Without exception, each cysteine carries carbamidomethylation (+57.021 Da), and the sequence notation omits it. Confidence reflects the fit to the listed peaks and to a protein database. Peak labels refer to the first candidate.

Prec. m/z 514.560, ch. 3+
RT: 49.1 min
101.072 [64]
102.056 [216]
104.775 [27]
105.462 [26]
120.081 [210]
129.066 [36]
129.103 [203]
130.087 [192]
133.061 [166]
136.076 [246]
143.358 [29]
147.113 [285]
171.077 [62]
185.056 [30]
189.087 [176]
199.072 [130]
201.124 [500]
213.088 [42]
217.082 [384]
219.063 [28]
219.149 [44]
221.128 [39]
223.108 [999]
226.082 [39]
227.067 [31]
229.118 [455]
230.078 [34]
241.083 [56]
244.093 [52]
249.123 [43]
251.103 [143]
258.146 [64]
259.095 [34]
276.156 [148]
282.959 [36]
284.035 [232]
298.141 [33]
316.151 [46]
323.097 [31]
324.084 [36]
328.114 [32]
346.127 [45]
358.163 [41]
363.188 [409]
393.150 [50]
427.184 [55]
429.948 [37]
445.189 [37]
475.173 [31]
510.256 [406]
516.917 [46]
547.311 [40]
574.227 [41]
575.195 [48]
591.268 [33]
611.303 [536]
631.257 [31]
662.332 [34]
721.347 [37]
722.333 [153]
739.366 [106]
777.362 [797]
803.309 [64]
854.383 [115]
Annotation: 147.113 = y1, 276.156 = y2, 363.188 = y3, 510.256 = y4, 611.303 = y5, 739.366 = y6, 854.383 = y7, 229.118 = b2, 316.151 = b3, 445.189 = b4, 803.309 = b7, 129.103 = y1-H2O, 130.087 = y1-NH3, 258.146 = y2-H2O, 721.347 = y6-H2O, 722.333 = y6-NH3, 298.141 = b3-H2O, 427.184 = b4-H2O, 201.124 = a2, 189.087 = int ES-CO, 199.072 = int ES-H2O, 217.082 = int ES, 221.128 = int TF-CO, 226.082 = int EN-H2O, 230.078 = int ND, 241.083 = int EE-H2O, 244.093 = int EN, 249.123 = int TF, 259.095 = int EE, 328.114 = int ESE-H2O, 346.127 = int ESE, 101.072 = imm Q, 102.056 = imm E, 120.081 = imm F
Match: VESEENDQTFSEK (99%)
Modifications: none; Elemental formula: C63H96N16O29; Calculated monoisotopic mass: 1540.6529 Da; Intensity explained: 61%; Bond coverage: 10 of 12; From protein: Swi5-dependent recombination DNA repair protein 1 homolog (SFR1, Q86XK3); Organism: Homo sapiens; Residues the ladder does not order: V1-E2, E5-N6

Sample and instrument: The sample derives from Homo sapiens. Conditions of this sample: material: colorectal tissue, microdissected cells (FFPE); clinical group: adenoma. For digestion, trypsin was used. Fragmentation mode: HCD.